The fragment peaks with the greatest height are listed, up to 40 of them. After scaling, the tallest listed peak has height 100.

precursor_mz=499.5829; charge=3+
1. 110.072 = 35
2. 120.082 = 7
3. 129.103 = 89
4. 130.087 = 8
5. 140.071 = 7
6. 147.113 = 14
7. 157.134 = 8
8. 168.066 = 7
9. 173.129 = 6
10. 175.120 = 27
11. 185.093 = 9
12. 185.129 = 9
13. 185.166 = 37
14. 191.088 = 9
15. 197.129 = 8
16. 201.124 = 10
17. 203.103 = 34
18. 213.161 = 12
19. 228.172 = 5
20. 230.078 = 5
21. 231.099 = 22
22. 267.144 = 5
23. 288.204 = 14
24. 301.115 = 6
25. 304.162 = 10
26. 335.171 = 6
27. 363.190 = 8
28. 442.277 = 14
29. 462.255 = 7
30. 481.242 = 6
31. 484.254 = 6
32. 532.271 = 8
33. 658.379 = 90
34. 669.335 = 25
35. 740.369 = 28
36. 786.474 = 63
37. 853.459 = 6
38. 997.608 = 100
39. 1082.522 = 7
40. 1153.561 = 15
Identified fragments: y1 175.120, y2 304.162, y4 532.271, y5 669.335, y5(2+) 335.171, y6 740.369, y7 853.459, y8(2+) 484.254, y9 1082.522, y10 1153.561, b2 231.099, a2 203.103, internal ADN 301.115, immonium H 110.072
Top candidate: TELADNLAHVEER
Match probability: 99%
PTMs: none; Elemental formula: C62H101N19O24; Monoisotopic mass: 1495.7267 Da; Precursor mass error: +0.1 ppm; Explained intensity: 30%; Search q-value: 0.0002; Organism: Streptomyces rimosus; Precursor neutral mass: 1495.727 Da; Order taken from the database: T1-E2, V10-E11

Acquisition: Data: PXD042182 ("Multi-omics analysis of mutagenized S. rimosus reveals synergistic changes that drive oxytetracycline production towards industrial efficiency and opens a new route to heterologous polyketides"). The biological material was derived from Streptomyces rimosus subsp. rimosus. The sample: material: cells. Enzyme used for proteolysis: trypsin. The instrument was Q Exactive HF. Processing: isotope clusters collapsed and converted to charge 1; other peaks left as measured.